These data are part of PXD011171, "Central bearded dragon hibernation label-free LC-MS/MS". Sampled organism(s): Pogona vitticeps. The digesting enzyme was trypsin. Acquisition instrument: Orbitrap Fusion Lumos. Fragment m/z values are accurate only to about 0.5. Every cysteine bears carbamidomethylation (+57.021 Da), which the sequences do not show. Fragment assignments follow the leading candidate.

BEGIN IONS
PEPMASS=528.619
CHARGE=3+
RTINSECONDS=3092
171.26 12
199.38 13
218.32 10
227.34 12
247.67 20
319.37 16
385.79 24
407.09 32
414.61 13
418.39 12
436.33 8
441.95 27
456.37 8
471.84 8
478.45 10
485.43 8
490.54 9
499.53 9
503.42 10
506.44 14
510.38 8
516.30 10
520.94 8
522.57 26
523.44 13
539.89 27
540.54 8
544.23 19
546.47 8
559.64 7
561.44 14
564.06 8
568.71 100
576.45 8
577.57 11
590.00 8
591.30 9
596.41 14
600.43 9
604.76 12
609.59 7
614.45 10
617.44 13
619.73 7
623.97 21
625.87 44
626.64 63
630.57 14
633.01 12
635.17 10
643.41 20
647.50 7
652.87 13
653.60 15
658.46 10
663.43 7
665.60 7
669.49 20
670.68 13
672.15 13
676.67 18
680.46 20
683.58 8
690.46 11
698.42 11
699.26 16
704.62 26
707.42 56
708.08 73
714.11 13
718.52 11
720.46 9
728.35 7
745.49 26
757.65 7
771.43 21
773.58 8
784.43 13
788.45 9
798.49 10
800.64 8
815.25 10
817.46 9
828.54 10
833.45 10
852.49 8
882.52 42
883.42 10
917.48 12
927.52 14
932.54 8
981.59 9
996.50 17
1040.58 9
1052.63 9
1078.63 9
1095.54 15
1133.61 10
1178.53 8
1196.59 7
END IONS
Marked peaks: b2 = 171.26 | y2 = 218.32 | y3 = 319.37 | y4 = 418.39 | y8^2 = 441.95 | b5 = 506.44 | y10^2 = 539.89 | y11^2 = 568.71 | y12^2 = 625.87 | y6 = 630.57 | y13^2 = 707.42 | y7-NH3 = 728.35 | y7 = 745.49 | y8 = 882.52 | y8 iso1 = 883.42 | y9 = 981.59 | y10 = 1078.63
Ranked matches:
1) GLYDGPVHDVIVTAK [firm]
Elemental formula: C72H114N18O22
Calculated monoisotopic mass: 1582.8355 Da
Intensity explained: 28%
Bonds covered: 11 of 14
Measured neutral mass: 1582.835 Da